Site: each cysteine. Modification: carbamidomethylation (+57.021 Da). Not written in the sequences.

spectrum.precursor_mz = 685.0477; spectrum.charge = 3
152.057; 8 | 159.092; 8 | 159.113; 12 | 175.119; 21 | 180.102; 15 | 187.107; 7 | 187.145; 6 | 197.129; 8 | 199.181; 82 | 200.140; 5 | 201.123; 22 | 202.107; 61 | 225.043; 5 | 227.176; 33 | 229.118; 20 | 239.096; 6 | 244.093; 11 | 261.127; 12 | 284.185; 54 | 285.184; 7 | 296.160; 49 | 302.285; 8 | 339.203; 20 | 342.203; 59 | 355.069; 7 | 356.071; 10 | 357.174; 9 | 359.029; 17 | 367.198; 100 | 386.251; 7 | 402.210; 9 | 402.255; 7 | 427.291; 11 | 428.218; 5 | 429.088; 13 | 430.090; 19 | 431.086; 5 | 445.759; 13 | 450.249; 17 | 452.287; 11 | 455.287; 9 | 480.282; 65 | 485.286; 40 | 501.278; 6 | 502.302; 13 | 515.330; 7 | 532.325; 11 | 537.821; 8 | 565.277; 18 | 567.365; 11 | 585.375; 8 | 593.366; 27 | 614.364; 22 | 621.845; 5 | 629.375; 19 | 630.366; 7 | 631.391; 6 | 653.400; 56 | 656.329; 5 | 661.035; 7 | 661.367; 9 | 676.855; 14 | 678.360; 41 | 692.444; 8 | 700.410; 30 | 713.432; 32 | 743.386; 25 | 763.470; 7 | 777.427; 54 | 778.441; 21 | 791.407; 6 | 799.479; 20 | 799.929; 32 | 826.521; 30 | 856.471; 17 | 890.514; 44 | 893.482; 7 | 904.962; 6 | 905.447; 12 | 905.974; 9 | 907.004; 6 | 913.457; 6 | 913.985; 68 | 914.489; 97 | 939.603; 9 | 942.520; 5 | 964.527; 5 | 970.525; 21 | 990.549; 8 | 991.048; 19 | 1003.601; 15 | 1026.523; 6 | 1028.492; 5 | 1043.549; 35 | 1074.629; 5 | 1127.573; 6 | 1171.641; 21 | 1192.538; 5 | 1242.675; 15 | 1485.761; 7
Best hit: LLDIIDQAKEDVANINLR
Match confidence: 99%
Mods: none; Formula: C89H153N25O30; Calculated monoisotopic mass: 2052.1215 Da; Mass error: -0.1 ppm; Intensity explained: 34%; Bonds covered: 13 of 17; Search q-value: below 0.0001; Taxon: Ectocarpus siliculosus; Measured neutral mass: 2052.121 Da
Marked peaks: y_16^2 M+1 at 914.489; a_2 at 199.181; y_16^2 at 913.985; b_3 at 342.203; y_9 at 1043.549; b_2 at 227.176; y_14^2 at 799.929; y_6 at 700.410; y_13^2 at 743.386; y_17^2 at 970.525; y_10 at 1171.641; y_1 at 175.119; y_7 at 799.479; y_5 at 629.375; y_15^2 at 856.471; y_11 at 1242.675; a_4 at 427.291; b_4 at 455.287; internal-IDQ at 357.174; y_4 at 515.330; y_13 at 1485.761; y_9-NH3 at 1026.523; y_11^2 at 621.845

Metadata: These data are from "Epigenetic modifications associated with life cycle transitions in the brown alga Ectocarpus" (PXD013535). Sample origin: Ectocarpus siliculosus. Sample details: strain: Ec32; material: histones from isolated nuclei; extract: acid-extracted histones, SDS-PAGE gel band, protease digest. Protein cleavage by trypsin. How were the spectra acquired? On Q Exactive HF-X, using HCD.